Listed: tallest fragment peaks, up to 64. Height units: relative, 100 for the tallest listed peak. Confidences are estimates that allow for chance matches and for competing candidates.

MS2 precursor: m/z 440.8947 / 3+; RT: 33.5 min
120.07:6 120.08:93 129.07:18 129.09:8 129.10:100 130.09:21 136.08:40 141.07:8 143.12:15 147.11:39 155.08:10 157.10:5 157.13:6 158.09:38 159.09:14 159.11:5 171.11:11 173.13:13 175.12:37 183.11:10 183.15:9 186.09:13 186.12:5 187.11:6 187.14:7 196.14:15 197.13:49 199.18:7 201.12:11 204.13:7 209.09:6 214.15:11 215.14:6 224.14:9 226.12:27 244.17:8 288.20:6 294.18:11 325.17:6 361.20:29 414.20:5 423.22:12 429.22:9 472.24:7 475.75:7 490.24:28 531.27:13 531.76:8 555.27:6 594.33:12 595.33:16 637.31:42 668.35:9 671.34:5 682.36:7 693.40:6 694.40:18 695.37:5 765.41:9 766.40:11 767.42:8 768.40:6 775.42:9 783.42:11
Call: QIEANKFEWR
Conf.: near certain
Alternatives: none found
Modified residues: none | Chemical formula: C60H89N17O17 | Theoretical neutral mass: 1319.6622 Da | Observed mass: 1319.662 Da | Residues whose order the peaks leave open: Q1-E3, A4-K6
Peak labels:
120.07 6 none
120.08 93 imm(F)
129.07 18 none
129.09 8 none
129.10 100 none
130.09 21 none
136.08 40 none
141.07 8 none
143.12 15 none
147.11 39 none
155.08 10 none
157.10 5 none
157.13 6 none
158.09 38 y1-NH3
159.09 14 imm(W)
159.11 5 none
171.11 11 none
173.13 13 none
175.12 37 y1
183.11 10 none
183.15 9 none
186.09 13 none
186.12 5 none
187.11 6 none
187.14 7 none
196.14 15 none
197.13 49 none
199.18 7 none
201.12 11 none
204.13 7 none
209.09 6 none
214.15 11 a2
215.14 6 none
224.14 9 b2-H2O
226.12 27 none
244.17 8 none
288.20 6 none
294.18 11 none
325.17 6 none
361.20 29 y2
414.20 5 none
423.22 12 none
429.22 9 none
472.24 7 y3-H2O
475.75 7 y7^2
490.24 28 y3
531.27 13 y8-H2O^2
531.76 8 y8-NH3^2
555.27 6 none
594.33 12 none
595.33 16 none
637.31 42 y4
668.35 9 none
671.34 5 none
682.36 7 none
693.40 6 none
694.40 18 none
695.37 5 none
765.41 9 none
766.40 11 none
767.42 8 none
768.40 6 none
775.42 9 none
783.42 11 none

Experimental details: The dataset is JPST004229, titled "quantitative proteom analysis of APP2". Sample: Arabidopsis thaliana. The protein sample was treated with trypsin for digestion. Tandem mass spectra were obtained on Orbitrap Exploris 480 by means of HCD fragmentation.